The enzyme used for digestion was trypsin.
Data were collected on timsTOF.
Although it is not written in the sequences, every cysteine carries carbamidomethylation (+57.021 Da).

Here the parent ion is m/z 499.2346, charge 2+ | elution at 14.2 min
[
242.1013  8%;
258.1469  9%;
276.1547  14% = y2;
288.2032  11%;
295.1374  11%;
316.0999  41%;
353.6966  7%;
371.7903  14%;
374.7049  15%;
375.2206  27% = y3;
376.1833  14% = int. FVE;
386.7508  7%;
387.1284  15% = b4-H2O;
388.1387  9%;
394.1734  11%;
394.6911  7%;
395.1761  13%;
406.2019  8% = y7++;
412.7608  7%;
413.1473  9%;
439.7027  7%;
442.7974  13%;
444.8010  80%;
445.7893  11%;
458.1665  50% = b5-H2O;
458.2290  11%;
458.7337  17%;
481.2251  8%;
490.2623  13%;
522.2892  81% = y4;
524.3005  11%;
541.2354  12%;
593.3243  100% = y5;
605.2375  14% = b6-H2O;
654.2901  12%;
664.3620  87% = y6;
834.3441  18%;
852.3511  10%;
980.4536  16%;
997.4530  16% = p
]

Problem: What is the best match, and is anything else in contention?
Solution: EGM[Oxidation]AAFVEK
Match confidence: firm
Competing matches: none found

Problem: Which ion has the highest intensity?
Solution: The ion at m/z 593.3243 is y5, corresponding to the last 5 residues (AFVEK), charge 1+.